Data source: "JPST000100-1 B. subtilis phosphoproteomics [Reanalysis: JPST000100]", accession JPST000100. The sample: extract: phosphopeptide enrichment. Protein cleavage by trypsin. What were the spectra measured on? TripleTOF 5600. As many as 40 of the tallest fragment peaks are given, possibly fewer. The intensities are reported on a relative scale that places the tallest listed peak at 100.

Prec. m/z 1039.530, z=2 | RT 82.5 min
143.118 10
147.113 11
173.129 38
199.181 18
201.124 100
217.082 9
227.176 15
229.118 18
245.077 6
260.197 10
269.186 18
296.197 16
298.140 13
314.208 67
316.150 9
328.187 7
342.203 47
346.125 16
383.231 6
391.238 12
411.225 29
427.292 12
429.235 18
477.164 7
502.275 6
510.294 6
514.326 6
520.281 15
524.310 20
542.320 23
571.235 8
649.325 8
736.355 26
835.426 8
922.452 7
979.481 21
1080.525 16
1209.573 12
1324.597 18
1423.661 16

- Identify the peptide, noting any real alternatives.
  SLLIDIVDETGSVSEEMLK, probability 0.99

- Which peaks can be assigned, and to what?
  147.113 is y1, 260.197 is y2, 391.238 is y3, 520.281 is y4, 649.325 is y5, 736.355 is y6, 835.426 is y7, 922.452 is y8, 979.481 is y9, 1080.525 is y10, 1209.573 is y11, 1324.597 is y12, 1423.661 is y13, 201.124 is b2, 314.208 is b3, 427.292 is b4, 542.320 is b5, 502.275 is y4-H2O, 296.197 is b3-H2O, 524.310 is b5-H2O, 173.129 is a2, 514.326 is a5, 199.181 is int(LL-CO), 217.082 is int(SE), 227.176 is int(LL), 229.118 is int(ID), 245.077 is int(DE), 298.140 is int(VSE-H2O), 316.150 is int(VSE), 328.187 is int(DIV), 342.203 is int(LID), 346.125 is int(DET), 477.164 is int(SEEM)